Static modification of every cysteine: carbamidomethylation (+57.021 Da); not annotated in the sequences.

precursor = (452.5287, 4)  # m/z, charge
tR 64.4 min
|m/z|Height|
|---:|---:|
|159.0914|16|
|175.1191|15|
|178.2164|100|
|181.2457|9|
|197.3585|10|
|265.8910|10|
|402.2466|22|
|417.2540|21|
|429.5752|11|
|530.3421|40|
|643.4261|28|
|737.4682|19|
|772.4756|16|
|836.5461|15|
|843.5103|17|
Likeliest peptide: LAVRPLSVQAEILK(+114.04)R (99%)
Theoretical neutral mass: 1806.0840 Da | Precursor mass error: +1.0 ppm | Bond coverage: 8 of 14 | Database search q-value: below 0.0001 | Protein: Tyrosine-protein phosphatase non-receptor type 13 (PTPN13, Q12923) | Protein positions: 920-934 | Organism: Homo sapiens | Stretches of unproven order: L1-S7
Assigned peaks: y1 175.1191; y2 417.2540; y3 530.3421; y4 643.4261; y5 772.4756; y6 843.5103; b7 737.4682; b8 836.5461

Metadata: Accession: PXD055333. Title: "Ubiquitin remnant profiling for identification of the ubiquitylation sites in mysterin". In terms of species, the sample is from Homo sapiens. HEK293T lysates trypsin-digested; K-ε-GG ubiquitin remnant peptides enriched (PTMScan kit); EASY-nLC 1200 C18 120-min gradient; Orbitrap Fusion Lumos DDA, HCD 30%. Recorded for this sample: strain: HEK293T; material: cells; genotype: mysterin wild type overexpression; extract: K-ε-GG ubiquitin remnant peptide enrichment. Enzyme used for proteolysis: trypsin. The fragmentation method was HCD, and the measurements were made on Orbitrap Fusion Lumos.